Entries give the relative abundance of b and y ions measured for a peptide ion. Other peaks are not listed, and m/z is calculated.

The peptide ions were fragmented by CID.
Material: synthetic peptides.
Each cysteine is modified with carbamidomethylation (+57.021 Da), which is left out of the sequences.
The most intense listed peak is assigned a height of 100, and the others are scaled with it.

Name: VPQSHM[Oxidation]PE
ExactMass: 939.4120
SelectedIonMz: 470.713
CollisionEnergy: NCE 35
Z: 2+
masses: [197.128,245.113,348.660,372.653,392.149,397.187,412.219,421.179,529.208,549.278,616.240,696.313,744.298,841.351]
heights: [3,26,2,4,11,3,8,100,1,5,4,22,8,3]
ion: ["b2","y2","b6 2+","y6 2+","y3","b7 2+","b4","y7 2+","y4","b5","y5","b6","y6","y7"]

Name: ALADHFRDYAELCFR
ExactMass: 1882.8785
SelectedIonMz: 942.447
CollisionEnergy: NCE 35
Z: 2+
masses: [482.218,595.302,645.299,655.320,701.841,724.345,757.354,781.856,795.382,811.421,814.867,926.448,958.445,1073.472,1160.548,1289.591,1402.675,1709.774]
heights: [1,11,2,1,1,1,100,1,2,2,2,12,17,6,2,9,2,2]
ion: ["y3","y4","b11 2+","b6","b12 2+","y5","y11 2+","b13 2+","y6","b7","y12 2+","b8","y7","y8","b10","b11","b12","b14"]

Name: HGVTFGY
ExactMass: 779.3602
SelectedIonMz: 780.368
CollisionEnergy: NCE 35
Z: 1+
masses: [239.103,294.156,386.171,395.204,487.219,542.272,586.287,599.294,643.309]
heights: [2,25,22,22,10,94,13,100,13]
ion: ["y2","b3","y3","b4","y4","b5","y5","b6","y6"]

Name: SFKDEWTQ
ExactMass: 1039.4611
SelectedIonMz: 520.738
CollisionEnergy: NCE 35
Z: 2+
masses: [147.076,235.108,248.124,363.203,397.179,403.688,434.203,447.703,477.222,478.230,563.246,607.272,678.273,793.352,806.368,894.399]
heights: [4,21,51,11,3,2,30,10,11,11,4,32,20,72,89,100]
ion: ["y1","b2","y2","b3","b6 2+","y6 2+","y3","b7 2+","y7 2+","b4","y4","b5","y5","b6","y6","b7"]

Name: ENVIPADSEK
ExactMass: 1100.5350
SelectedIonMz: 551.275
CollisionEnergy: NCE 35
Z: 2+
masses: [244.093,343.161,363.187,456.245,646.304,759.388,858.457,955.437]
heights: [3,42,1,12,100,18,4,1]
ion: ["b2","b3","y3","b4","y6","y7","y8","b9"]

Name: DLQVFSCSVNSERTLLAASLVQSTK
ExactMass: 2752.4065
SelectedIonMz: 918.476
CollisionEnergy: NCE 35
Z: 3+
masses: [335.193,357.177,381.721,452.759,456.245,463.251,509.301,562.320,603.314,616.366,675.404,690.346,694.417,758.938,762.436,802.454,812.375,833.473,850.376,859.476,868.917,904.510,909.010,925.459,937.408,952.526,960.978,996.496,1017.594,1032.541,1036.477,1040.012,1076.057,1096.554,1130.678,1146.089,1149.592,1150.520,1199.126,1210.118,1231.726,1237.552,1253.634,1263.155,1304.158,1319.697,1366.594]
heights: [17,10,2,4,12,17,8,42,12,6,33,6,6,4,75,21,44,81,17,52,75,90,17,17,6,50,88,100,75,29,10,48,44,15,15,79,62,35,35,29,10,6,31,12,6,4,4]
ion: ["y3","b3","y7 2+","y9 2+","b4","y4","y10 2+","y5","b5","y12 2+","y6","b6","y13 2+","y14 2+","y7","y15 2+","b14 2+","y8","b7","y16 2+","b15 2+","y9","y17 2+","b16 2+","b8","y18 2+","b17 2+","b18 2+","y10","y19 2+","b9","b19 2+","y20 2+","b20 2+","y11","b21 2+","y21 2+","b10","y22 2+","b22 2+","y12","b11","b23 2+","y23 2+","b24 2+","y24 2+","b12"]

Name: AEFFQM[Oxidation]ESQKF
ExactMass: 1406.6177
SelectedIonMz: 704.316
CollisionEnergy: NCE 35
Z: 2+
masses: [201.087,294.181,348.155,422.240,457.208,495.224,509.272,530.742,604.276,621.777,623.282,638.314,668.798,770.318,785.350,899.360,913.408,986.392,1060.477,1114.451,1207.545,1242.546]
heights: [1,21,20,5,1,12,22,7,100,31,19,14,3,14,21,28,23,11,24,60,13,3]
ion: ["b2","y2","b3","y3","y7 2+","b4","y4","y8 2+","y9 2+","b10 2+","b5","y5","y10 2+","b6","y6","b7","y7","b8","y8","b9","y9","b10"]

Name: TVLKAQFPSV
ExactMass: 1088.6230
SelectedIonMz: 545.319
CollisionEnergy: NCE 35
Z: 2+
masses: [201.123,205.118,302.171,314.207,442.302,443.263,445.261,449.239,486.779,494.795,513.340,577.298,641.398,648.335,776.430,788.466,889.514,972.551]
heights: [23,3,72,8,6,18,8,67,21,2,9,3,73,9,18,100,87,2]
ion: ["b2","y2","y3","b3","b4","b8 2+","y8 2+","y4","b9 2+","y9 2+","b5","y5","b6","y6","y7","b7","y8","b9"]

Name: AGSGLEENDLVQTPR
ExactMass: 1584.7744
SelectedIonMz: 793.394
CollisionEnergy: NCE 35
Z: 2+
masses: [272.172,273.119,373.219,386.203,501.278,515.246,600.346,644.289,685.849,713.430,729.365,757.876,758.332,828.457,873.358,942.500,986.443,1071.543,1085.511,1200.585,1213.570,1313.670,1314.617]
heights: [26,2,50,7,100,7,72,9,4,30,13,4,11,28,19,50,20,65,46,61,48,4,28]
ion: ["y2","b4","y3","b5","y4","b6","y5","b7","y12 2+","y6","y13 2+","y14 2+","b8","y7","b9","y8","b10","y9","b11","y10","b12","y11","b13"]

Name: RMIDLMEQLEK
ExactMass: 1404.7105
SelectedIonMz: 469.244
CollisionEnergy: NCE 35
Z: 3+
masses: [147.113,258.634,259.153,276.155,288.149,315.176,323.674,380.696,389.239,401.233,445.217,503.250,509.246,516.260,517.298,559.792,565.788,625.312,629.344,630.310,646.341,760.384,777.381,890.465,1017.486]
heights: [9,6,1,13,3,14,15,35,77,2,32,2,8,27,25,2,32,2,89,100,86,14,18,1,2]
ion: ["y1","b4 2+","y4 2+","y2","b2","b5 2+","y5 2+","b6 2+","y3","b3","b7 2+","y8 2+","b8 2+","b4","y4","y9 2+","b9 2+","y10 2+","b5","b10 2+","y5","b6","y6","y7","b8"]

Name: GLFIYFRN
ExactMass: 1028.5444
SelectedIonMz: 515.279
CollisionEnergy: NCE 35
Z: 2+
masses: [171.113,289.162,318.181,356.692,430.227,431.265,436.230,449.253,486.769,594.329,599.294,712.378,741.397,859.446,897.498]
heights: [4,11,38,2,71,48,47,15,15,33,100,40,11,20,49]
ion: ["b2","y2","b3","y5 2+","y6 2+","b4","y3","b7 2+","y7 2+","b5","y4","y5","b6","y6","b7"]

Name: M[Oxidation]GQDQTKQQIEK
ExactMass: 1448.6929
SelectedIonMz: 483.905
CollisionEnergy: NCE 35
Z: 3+
masses: [387.229,389.239,437.753,448.150,467.208,501.783,517.298,559.296,623.325,645.357,651.836]
heights: [15,15,31,46,8,23,15,54,38,23,100]
ion: ["y6 2+","y3","y7 2+","b4","b8 2+","y8 2+","y4","y9 2+","y10 2+","y5","y11 2+"]

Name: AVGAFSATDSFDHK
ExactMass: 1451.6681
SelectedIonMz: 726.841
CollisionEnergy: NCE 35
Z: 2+
masses: [228.134,284.172,299.171,399.199,446.240,504.225,533.272,546.267,577.759,604.309,613.278,633.299,641.789,691.323,705.357,748.326,820.384,849.374,907.416,920.411,1007.443,1054.484,1154.511,1169.511,1225.548,1282.570,1306.570]
heights: [5,12,9,5,9,3,5,7,16,11,10,50,98,8,3,20,17,45,2,43,100,3,60,18,2,18,9]
ion: ["b3","y2","b4","y3","b5","y9 2+","b6","y4","y10 2+","b7","y11 2+","y5","y12 2+","y13 2+","b8","y6","b9","y7","b10","y8","y9","b11","y10","b12","y11","y12","b13"]

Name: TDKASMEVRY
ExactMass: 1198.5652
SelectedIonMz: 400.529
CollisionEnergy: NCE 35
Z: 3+
masses: [173.092,182.081,217.082,219.129,252.127,283.650,317.647,338.182,345.177,349.171,382.168,392.687,416.214,428.205,431.702,437.251,492.253,503.246,509.753,549.766,566.293,634.286,697.334,763.329]
heights: [2,10,18,7,5,7,21,28,4,25,46,4,3,1,4,100,57,18,20,47,94,18,4,5]
ion: ["b3 2+","y1","b2","y3 2+","b5 2+","y4 2+","b6 2+","y2","b3","y5 2+","b7 2+","y6 2+","b4","y7 2+","b8 2+","y3","y8 2+","b5","b9 2+","y9 2+","y4","b6","y5","b7"]